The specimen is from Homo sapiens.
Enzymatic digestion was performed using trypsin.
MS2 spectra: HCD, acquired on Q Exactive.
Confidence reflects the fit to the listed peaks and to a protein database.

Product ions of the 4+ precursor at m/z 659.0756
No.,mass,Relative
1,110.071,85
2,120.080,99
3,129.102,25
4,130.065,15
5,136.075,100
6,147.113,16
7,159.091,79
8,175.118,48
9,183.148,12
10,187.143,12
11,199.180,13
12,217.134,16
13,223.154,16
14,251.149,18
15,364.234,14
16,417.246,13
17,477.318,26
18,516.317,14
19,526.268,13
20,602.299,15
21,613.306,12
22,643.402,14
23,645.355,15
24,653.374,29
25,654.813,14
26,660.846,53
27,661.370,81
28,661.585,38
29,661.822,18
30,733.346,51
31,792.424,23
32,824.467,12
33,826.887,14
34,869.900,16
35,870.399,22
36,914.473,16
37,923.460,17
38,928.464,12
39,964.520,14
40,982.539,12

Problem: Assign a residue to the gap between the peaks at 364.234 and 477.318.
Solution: The match is leucine or isoleucine (L/I): gap 113.084, residue mass 113.084.

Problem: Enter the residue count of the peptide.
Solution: Number of residues: 21.

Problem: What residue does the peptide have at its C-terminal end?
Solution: Arginine, R.

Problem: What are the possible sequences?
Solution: HIIIPSYASWFDYNC[+57.0215]IHVIER - high, 99%

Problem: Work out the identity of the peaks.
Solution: 175.12 = y1 +R | 417.25 = y3 +IE | 516.32 = y4 +V | 653.37 = y5 +H | 602.30 = y9^2 | 733.35 = y11^2 +FD | 869.90 = y13^2 +SW | 251.15 = b2 +HI | 364.23 = b3 +I | 477.32 = b4 +I | 824.47 = b7 +PSY | 982.54 = b9 +AS | 643.40 = b6-H2O | 964.52 = b9-H2O | 223.15 = a2 | 654.81 = prec-NH3^4 | 110.07 = immonium H | 120.08 = immonium F | 136.08 = immonium Y | 159.09 = immonium W | 870.40 = y13^2 isotope